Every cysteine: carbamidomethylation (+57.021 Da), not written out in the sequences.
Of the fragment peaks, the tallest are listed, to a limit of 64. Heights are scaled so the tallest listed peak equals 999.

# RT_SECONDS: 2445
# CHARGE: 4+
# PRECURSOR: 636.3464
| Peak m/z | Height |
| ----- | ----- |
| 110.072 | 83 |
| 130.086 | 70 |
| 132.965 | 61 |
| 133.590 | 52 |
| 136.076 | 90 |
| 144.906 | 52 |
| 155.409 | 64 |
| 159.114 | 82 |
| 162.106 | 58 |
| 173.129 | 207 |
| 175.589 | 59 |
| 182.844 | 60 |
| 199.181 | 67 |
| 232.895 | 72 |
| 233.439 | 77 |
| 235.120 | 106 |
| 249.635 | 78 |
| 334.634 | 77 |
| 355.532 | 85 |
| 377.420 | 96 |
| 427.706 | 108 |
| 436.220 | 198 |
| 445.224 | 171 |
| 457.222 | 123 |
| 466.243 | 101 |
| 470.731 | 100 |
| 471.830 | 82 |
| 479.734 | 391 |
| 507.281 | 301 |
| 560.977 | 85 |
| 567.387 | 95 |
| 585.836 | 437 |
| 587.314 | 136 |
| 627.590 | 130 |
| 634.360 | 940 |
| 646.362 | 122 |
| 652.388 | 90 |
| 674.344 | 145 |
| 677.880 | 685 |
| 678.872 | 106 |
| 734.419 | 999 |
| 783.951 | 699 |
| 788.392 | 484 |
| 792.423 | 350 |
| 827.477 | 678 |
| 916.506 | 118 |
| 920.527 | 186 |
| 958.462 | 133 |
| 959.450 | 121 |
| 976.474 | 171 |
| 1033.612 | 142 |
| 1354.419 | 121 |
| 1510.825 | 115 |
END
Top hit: SLRTESNTSVLSPHIKSPSNFLK
Est. probability: 0.99
Modified residues: none
Theoretical neutral mass: 2541.3551 Da
Mass error: +0.5 ppm
Protein's organism: Homo sapiens
Residues whose order the peaks leave open: S1-E5, S17-K23
Identified fragments: 792.42 = y7, 920.53 = y8, 1033.61 = y9, 585.84 = y10++, 634.36 = y11++, 677.88 = y12++, 734.42 = y13++, 783.95 = y14++, 827.48 = y15++, 587.31 = b5, 674.34 = b6, 788.39 = b7, 445.22 = b8++, 976.47 = b9, 130.09 = y1-NH3, 436.22 = b8-H2O++, 958.46 = b9-H2O, 959.45 = b9-NH3, 479.73 = b9-H2O++, 173.13 = a2, 235.12 = int(PH), 110.07 = immonium H

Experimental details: The origin of the sample is Homo sapiens. The peptides come from proteins digested with trypsin. Fragmentation | HCD.